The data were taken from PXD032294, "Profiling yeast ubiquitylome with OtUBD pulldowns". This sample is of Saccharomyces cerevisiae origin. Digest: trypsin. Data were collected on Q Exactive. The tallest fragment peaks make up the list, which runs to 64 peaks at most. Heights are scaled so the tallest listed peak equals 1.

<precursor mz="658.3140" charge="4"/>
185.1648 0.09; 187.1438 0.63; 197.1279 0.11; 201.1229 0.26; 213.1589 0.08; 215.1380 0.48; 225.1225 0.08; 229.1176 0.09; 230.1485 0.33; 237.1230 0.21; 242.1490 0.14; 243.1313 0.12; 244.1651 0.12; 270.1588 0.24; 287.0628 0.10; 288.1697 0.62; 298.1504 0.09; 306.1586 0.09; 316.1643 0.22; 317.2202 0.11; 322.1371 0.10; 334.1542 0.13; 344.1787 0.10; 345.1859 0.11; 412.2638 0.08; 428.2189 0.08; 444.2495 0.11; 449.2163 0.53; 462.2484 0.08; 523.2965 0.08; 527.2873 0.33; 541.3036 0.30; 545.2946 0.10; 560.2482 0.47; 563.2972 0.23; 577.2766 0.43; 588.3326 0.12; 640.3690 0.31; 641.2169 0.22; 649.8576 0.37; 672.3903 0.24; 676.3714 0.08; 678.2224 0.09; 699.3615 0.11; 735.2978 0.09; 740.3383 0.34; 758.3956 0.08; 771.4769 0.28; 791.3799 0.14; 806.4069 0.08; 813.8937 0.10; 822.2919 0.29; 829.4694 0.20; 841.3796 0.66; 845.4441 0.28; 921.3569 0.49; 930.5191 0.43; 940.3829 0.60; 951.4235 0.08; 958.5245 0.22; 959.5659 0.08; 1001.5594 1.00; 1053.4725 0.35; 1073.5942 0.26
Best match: TKFWIESEGPHSNLYTYQGNMK (probable, 90%)
Matched intensity: 22%
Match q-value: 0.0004
Source protein: Phospholipid-transporting ATPase DNF1 (DNF1, P32660)
Protein positions: 465-486
Protein's organism: Saccharomyces cerevisiae
Precursor neutral mass: 2629.227 Da
Order taken from the database: T1-K2, F3-W4, E6-L14, G19-K22
What each peak is: 230.1485: b2, 449.2163: y4, 462.2484: int(KFW), 545.2946: b4-H2O, 560.2482: y5-NH3, 563.2972: b4, 577.2766: y5, 676.3714: b5, 740.3383: y6, 813.8937: b14++, 841.3796: y7
Probably co-isolated: HC[+45.9877]PSSTYVIC[+45.9877]NDTNLSK (3+, m/z 658.61): 287.0628: b2, 822.2919: b7, 921.3569: b8, 940.3829: y8, 1053.4725: y9